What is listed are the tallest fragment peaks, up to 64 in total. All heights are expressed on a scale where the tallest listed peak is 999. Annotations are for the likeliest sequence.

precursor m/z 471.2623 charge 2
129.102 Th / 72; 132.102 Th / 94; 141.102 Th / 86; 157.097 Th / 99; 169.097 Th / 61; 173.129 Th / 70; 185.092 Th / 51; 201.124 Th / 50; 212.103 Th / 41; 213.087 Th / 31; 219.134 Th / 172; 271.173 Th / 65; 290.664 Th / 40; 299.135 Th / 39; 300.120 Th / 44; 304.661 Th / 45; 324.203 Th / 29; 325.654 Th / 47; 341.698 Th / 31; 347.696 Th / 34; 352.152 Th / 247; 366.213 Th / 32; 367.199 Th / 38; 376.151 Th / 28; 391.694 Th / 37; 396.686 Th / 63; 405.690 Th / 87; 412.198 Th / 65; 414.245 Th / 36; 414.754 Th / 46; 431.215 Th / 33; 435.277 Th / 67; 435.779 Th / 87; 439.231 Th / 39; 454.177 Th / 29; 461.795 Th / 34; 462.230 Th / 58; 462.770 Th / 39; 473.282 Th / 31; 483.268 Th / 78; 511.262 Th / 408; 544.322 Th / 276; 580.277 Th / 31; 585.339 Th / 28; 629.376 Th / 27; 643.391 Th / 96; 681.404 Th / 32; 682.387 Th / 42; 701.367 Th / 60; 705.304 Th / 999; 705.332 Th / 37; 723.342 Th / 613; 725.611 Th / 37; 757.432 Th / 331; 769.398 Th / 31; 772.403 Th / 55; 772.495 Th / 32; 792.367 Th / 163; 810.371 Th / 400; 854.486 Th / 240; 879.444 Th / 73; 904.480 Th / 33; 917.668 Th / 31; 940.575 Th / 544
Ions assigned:
y1: 132.102
y4: 473.282
y5: 544.322
y6: 643.391
y7: 757.432
y8: 854.486
b2: 185.092
b3: 299.135
b6-NH3^2+: 304.661
a2: 157.097
Putative peptide: SPNVARNAI
Certainty: almost certain
PTMs: none
Calculated monoisotopic mass: 940.5090 Da
Precursor error: +1.1 ppm
Explained intensity: 19%
Bond coverage: 6 of 8
From protein: Dicarboxylate carrier SLC25A8 (UCP2, P55851)
Location: 180-188
Taxon: Homo sapiens
Precursor neutral mass: 940.510 Da

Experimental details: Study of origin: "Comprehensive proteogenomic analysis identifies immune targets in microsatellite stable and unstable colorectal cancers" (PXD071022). This sample is of Homo sapiens origin. Enzyme field: none; sample not digested. The data come from Orbitrap Ascend.